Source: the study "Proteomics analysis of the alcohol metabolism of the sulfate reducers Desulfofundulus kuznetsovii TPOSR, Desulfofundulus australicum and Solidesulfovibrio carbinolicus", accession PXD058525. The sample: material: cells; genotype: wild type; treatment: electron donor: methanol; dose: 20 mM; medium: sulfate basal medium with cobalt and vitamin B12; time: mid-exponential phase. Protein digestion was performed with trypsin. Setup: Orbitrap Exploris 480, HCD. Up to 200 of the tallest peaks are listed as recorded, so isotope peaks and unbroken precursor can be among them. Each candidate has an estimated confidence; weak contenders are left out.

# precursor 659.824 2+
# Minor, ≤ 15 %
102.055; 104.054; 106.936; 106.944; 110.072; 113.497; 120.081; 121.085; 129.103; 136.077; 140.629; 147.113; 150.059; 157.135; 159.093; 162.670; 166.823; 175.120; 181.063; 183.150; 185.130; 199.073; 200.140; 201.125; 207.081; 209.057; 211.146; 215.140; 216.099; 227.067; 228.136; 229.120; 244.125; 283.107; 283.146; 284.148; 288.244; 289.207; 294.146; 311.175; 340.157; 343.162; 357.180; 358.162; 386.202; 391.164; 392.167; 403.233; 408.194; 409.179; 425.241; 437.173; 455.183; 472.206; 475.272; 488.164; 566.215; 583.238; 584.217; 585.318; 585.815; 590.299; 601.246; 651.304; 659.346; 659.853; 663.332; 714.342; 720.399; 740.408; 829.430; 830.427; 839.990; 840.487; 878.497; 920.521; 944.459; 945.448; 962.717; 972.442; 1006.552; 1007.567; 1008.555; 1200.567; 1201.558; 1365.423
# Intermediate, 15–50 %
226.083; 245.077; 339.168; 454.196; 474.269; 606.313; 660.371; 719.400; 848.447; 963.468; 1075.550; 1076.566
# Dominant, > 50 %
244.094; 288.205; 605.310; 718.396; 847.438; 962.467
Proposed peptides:
1) ENLDEIMADLR 99%
PTMs: none
Bonds covered: 9 of 10
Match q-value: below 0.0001
Precursor neutral mass: 1317.633 Da
Labelled peaks:
a1+: 102.055
imm M: 104.054
y1+: 175.120
NL-CO internal: 200.140
LD-CO internal: 201.125
a2+: 216.099
b2-H2O+: 226.083
b2-NH3+: 227.067
NL internal: 228.136
LD internal: 229.120
b2+: 244.094
DE internal: 245.077
y2+: 288.205
y2+ iso1: 289.207
b3-H2O+: 339.168
NLD internal: 343.162
b3+: 357.180
LDE internal: 358.162
y3-NH3+: 386.202
y3+: 403.233
b4-H2O+: 454.196
b4-NH3+: 455.183
b4+: 472.206
y4+: 474.269
y4+ iso1: 475.272
b5-H2O+: 583.238
b5-NH3+: 584.217
b5+: 601.246
y5+: 605.310
y5+ iso1: 606.313
p-NH3++: 651.304
y6+: 718.396
y6+ iso1: 719.400
y6+ iso2: 720.399
y7-H2O+: 829.430
y7-H2O+ iso1: 830.427
y7+: 847.438
y7+ iso1: 848.447
y8-H2O+: 944.459
y8-NH3+: 945.448
y8+: 962.467
y8+ iso1: 963.468
y9+: 1075.550